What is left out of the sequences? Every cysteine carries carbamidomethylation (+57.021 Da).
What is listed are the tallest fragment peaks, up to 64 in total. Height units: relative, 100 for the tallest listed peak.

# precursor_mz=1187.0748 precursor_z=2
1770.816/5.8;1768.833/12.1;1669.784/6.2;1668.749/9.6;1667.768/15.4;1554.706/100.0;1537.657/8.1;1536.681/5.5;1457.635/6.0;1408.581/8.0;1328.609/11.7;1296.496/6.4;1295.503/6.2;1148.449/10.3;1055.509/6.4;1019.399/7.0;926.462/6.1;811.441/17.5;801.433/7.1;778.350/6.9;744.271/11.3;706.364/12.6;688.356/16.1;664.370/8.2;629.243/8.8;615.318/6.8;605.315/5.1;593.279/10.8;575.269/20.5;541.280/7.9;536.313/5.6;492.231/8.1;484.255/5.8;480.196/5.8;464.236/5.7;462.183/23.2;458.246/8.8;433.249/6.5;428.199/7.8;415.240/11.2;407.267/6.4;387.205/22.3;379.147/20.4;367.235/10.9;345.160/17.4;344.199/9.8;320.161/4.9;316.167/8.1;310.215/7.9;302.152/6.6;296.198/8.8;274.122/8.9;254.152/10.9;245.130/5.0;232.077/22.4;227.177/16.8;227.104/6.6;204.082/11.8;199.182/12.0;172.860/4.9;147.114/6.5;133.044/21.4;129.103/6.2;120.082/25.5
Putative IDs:
1. ILCAFTLPEGSEEDFQEFLK (near certain)
Modifications: only the fixed ones
Elemental formula: C108H161N23O35S
Error: +4.4 ppm
Share of listed intensity explained: 66%
Bond coverage: 15 of 19
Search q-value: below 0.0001
Organism: Candida albicans
Measured neutral mass: 2372.135 Da
Peak assignments: 1554.706: y(13), 120.082: imm F, 232.077: int(CA), 387.205: b(3), 133.044: imm C(cam), 379.147: int(CAF), 811.441: y(6), 345.160: int(LCA), 227.177: b(2), 688.356: b(6)-18, 1667.768: y(14), 706.364: b(6), 1768.833: y(15), 199.182: a(2), 204.082: int(CA-28), 1328.609: y(11), 274.122: int(LC), 458.246: b(4), 629.243: int(PEGSEE), 664.370: y(5), 492.231: int(LCAF), 801.433: b(7)-18, 302.152: int(AFT-18), 227.104: int(PE), 433.249: int(AFTL), 147.114: y(1), 407.267: y(3), 1055.509: y(8), 129.103: y(1)-18, 926.462: y(7), 1457.635: y(12), 480.196: int(CAFT), 536.313: y(4), 1536.681: y(13)-18, 605.315: b(5), 320.161: int(AFT)

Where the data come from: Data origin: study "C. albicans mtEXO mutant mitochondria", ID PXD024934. organism=Candida albicans. Conditions of this sample: material: isolated mitochondria; extract: FASP trypsin digest. Proteins were proteolysed with trypsin. Data were collected with HCD fragmentation on LTQ Orbitrap Elite.